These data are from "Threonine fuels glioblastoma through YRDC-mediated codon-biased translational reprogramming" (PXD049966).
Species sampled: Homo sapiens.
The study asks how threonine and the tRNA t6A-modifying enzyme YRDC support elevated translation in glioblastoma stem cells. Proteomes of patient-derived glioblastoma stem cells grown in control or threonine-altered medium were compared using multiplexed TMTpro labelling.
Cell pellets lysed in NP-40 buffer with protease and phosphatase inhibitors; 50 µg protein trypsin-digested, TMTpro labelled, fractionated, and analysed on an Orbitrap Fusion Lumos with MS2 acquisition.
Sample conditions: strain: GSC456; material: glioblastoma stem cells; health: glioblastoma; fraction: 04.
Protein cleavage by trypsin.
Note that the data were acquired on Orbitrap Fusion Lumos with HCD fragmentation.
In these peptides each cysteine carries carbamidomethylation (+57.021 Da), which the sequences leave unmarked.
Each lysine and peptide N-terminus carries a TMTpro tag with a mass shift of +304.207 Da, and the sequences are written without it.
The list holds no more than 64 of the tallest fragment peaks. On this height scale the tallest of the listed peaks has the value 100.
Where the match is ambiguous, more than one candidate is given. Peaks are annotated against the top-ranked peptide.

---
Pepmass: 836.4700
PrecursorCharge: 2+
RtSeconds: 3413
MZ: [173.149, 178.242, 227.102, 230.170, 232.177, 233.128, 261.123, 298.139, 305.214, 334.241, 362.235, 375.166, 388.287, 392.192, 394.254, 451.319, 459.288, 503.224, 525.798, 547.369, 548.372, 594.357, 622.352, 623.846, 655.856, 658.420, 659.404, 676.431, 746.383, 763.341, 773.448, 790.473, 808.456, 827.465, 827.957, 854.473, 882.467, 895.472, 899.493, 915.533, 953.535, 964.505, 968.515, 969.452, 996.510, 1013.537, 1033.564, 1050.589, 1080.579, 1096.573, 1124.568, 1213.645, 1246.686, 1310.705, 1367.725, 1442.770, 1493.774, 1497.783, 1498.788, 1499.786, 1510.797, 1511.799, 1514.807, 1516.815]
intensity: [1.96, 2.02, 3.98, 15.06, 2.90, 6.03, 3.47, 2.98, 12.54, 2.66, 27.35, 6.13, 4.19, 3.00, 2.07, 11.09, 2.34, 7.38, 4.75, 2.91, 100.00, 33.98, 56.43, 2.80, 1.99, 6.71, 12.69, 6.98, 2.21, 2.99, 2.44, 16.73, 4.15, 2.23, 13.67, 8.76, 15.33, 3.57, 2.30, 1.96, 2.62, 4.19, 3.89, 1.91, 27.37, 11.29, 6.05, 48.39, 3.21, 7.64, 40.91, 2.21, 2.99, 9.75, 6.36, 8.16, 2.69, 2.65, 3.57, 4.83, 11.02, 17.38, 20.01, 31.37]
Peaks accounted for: [(451.319, "y1"), (548.372, "y2"), (676.431, "y3"), (790.473, "y4"), (953.535, "y5"), (1050.589, "y6"), (525.798, "y6++"), (1213.645, "y7"), (1310.705, "y8"), (655.856, "y8++"), (362.235, "b1"), (459.288, "b2"), (622.352, "b3"), (882.467, "b5"), (996.510, "b6"), (1124.568, "b7"), (658.420, "y3-H2O"), (659.404, "y3-NH3"), (773.448, "y4-NH3"), (1033.564, "y6-NH3"), (334.241, "a1"), (594.357, "a3"), (854.473, "a5"), (968.515, "a6"), (1096.573, "a7"), (827.465, "precursor-H2O++"), (827.957, "precursor-NH3++"), (233.128, "int PY-CO"), (261.123, "int PY"), (375.166, "int PYN"), (503.224, "int PYNQ"), (763.341, "int PYPYNQ"), (305.214, "tag ion")]
Ranked matches:
#1 GPYPYNQPK: secure, 99%
Mods: only the fixed ones
Molecular formula: C66[13C]14H120N14[15N]4O20
Monoisotopic mass: 1670.9277 Da
Error: -1.4 ppm
Explained intensity: 73%
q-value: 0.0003
Protein match: RNA helicase aquarius (AQR, O60306)
Organism: Homo sapiens
Observed mass: 1670.925 Da